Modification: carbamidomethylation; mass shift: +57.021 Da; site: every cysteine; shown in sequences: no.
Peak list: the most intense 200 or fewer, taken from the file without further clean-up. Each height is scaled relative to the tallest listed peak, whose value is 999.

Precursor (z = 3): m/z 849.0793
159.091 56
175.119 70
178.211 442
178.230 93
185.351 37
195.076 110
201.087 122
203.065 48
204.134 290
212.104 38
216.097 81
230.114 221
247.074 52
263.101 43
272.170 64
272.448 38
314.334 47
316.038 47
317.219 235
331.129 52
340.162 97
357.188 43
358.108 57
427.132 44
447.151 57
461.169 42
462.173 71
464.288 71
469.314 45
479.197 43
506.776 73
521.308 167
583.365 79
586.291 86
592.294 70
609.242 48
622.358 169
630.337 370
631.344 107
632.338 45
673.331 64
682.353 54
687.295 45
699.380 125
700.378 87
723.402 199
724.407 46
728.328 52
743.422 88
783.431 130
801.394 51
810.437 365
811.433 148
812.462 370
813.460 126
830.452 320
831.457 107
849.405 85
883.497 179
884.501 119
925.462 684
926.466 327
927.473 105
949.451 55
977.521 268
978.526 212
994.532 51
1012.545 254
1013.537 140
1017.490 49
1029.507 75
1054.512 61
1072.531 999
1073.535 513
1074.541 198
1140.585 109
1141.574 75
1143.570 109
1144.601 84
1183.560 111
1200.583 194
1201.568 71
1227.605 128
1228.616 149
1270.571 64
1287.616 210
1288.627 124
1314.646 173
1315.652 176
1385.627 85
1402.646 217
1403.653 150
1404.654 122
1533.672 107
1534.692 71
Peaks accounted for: 204.134 -> y2 +GK; 317.219 -> y3 +L; 464.288 -> y4 +F; 521.308 -> y5 +G; 622.358 -> y6 +T; 723.402 -> y7 +T; 810.437 -> y8 +S; 925.462 -> y9 +D; 1072.531 -> y10 +F; 1200.583 -> y11 +Q; 1287.616 -> y12 +S; 1402.646 -> y13 +D; 1533.672 -> y14 +M; 230.114 -> b2 +TQ; 586.291 -> b4 +NK[GG]; 699.380 -> b5 +L; 812.462 -> b6 +L; 883.497 -> b7 +A; 1012.545 -> b8 +E; 506.776 -> b8^2+; 1143.570 -> b9 +M; 673.331 -> b11^2+ +DS; 1054.512 -> y10-H2O; 1183.560 -> y11-NH3; 592.294 -> y11-NH3^2+; 1385.627 -> y13-NH3; 212.104 -> b2-H2O; 682.353 -> b5-NH3; 994.532 -> b8-H2O; 201.087 -> internal AE; 203.065 -> internal DS; 216.097 -> internal SQ; 247.074 -> internal MD; 263.101 -> internal FD; 357.188 -> internal NK[GG]; 447.151 -> internal AEMD; 469.314 -> internal K[GG]LL; 700.378 -> b5 isotope; 724.407 -> y7 isotope; 811.433 -> y8 isotope; 813.460 -> b6 isotope; 884.501 -> b7 isotope; 926.466 -> y9 isotope; 927.473 -> y9 2nd isotope; 1073.535 -> y10 isotope; 1074.541 -> y10 2nd isotope; 1288.627 -> y12 isotope; 1403.653 -> y13 isotope; 1404.654 -> y13 2nd isotope
ID: TQNK[GG]LLAEMDSQFDSTTGFLGK, 99%
Calculated mass: 2544.2166 Da; Precursor error: -0.2 ppm; Backbone bonds with an ion: 18 of 21; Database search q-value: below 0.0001; Protein: BET1 homolog (BET1, O15155); Position in protein: 59-80; Organism: Homo sapiens

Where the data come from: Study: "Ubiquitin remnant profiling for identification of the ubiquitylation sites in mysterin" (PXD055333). Sample source (organism): Homo sapiens. Experimental condition: strain: HEK293T; material: cells; genotype: mysterin RING finger mutant (H4014N) overexpression; extract: K-ε-GG ubiquitin remnant peptide enrichment. Digestion of the proteins employed trypsin. Run on Orbitrap Fusion Lumos, fragmented with HCD.